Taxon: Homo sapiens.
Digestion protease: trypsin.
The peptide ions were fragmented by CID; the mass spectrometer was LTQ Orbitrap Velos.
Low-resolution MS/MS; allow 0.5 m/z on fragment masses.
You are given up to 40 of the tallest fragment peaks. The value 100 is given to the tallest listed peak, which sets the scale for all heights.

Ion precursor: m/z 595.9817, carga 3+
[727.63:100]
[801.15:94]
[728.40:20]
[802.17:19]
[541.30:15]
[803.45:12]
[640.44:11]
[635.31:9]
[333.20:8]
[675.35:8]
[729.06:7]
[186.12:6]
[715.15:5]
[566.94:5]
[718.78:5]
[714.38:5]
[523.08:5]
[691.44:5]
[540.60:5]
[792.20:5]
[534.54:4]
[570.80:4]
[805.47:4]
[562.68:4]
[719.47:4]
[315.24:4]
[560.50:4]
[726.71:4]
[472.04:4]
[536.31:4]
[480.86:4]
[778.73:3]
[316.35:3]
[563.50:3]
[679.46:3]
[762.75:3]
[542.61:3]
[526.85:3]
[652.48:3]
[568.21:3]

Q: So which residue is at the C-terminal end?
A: Lysine, K.

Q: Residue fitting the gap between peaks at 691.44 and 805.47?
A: The gap amounts to 114.03; the matching residue is asparagine (N) at residue mass 114.04.

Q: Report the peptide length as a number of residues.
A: Residues: 16.

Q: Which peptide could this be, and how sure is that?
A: GKFPSLLTHNENMVAK, 0.99

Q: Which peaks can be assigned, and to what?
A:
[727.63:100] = y13^2
[801.15:94] = y14^2
[728.40:20] = unknown
[802.17:19] = unknown
[541.30:15] = unknown
[803.45:12] = unknown
[640.44:11] = unknown
[635.31:9] = y11^2
[333.20:8] = b3
[675.35:8] = unknown
[729.06:7] = unknown
[186.12:6] = b2
[715.15:5] = unknown
[566.94:5] = unknown
[718.78:5] = unknown
[714.38:5] = unknown
[523.08:5] = unknown
[691.44:5] = y6
[540.60:5] = unknown
[792.20:5] = unknown
[534.54:4] = unknown
[570.80:4] = unknown
[805.47:4] = y7
[562.68:4] = unknown
[719.47:4] = unknown
[315.24:4] = unknown
[560.50:4] = unknown
[726.71:4] = unknown
[472.04:4] = y8^2
[536.31:4] = unknown
[480.86:4] = unknown
[778.73:3] = unknown
[316.35:3] = unknown
[563.50:3] = unknown
[679.46:3] = unknown
[762.75:3] = unknown
[542.61:3] = unknown
[526.85:3] = unknown
[652.48:3] = unknown
[568.21:3] = unknown

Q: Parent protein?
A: Large ribosomal subunit protein uL1 (RPL10A, P62906), residues 132 to 147.